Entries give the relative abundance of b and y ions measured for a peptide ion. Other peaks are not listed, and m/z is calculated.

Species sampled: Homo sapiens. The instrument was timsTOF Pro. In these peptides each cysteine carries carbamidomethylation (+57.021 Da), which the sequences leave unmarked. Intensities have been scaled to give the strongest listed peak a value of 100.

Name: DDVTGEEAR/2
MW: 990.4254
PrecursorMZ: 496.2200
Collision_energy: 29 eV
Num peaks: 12
231.061 12 b(2)
246.156 14 y(2)
330.130 8 b(3)
375.199 12 y(3)
431.177 9 b(4)
488.199 13 b(5)
504.241 8 y(4)
561.263 36 y(5)
617.241 5 b(6)
662.310 100 y(6)
761.379 17 y(7)
876.406 6 y(8)

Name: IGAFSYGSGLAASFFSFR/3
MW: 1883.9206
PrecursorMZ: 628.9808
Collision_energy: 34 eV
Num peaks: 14
242.150 62 b(3)
409.219 42 y(3)
476.250 56 b(5)
556.288 47 y(4)
696.335 20 b(7)
703.356 27 y(5)
705.346 39 y(13)(2+)
783.367 35 b(8)
790.388 100 y(6)
822.396 28 y(15)(2+)
840.389 17 b(9)
861.425 38 y(7)
932.462 26 y(8)
953.473 34 b(10)

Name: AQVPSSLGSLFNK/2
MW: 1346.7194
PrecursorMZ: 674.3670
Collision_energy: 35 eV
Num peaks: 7
608.340 39 y(5)
665.362 78 y(6)
778.446 18 y(7)
865.478 54 y(8)
952.510 45 y(9)
1049.563 100 y(10)
1148.631 14 y(11)

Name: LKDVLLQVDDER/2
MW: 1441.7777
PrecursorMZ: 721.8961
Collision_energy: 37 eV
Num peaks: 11
304.162 75 y(2)
419.188 14 y(3)
456.282 51 b(4)
534.215 70 y(4)
569.366 9 b(5)
633.284 50 y(5)
682.450 82 b(6)
761.342 63 y(6)
874.427 51 y(7)
987.511 100 y(8)
1086.579 49 y(9)

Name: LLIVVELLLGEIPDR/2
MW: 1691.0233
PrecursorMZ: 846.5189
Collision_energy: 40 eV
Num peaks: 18
227.175 85 b(2)
387.199 54 y(3)
439.328 27 b(4)
500.283 44 y(4)
538.396 32 b(5)
629.325 27 y(5)
667.439 33 b(6)
686.347 100 y(6)
780.523 22 b(7)
799.431 26 y(7)
893.607 41 b(8)
912.515 30 y(8)
1006.691 13 b(9)
1025.599 27 y(9)
1154.642 30 y(10)
1192.755 35 b(11)
1253.710 31 y(11)
1352.778 35 y(12)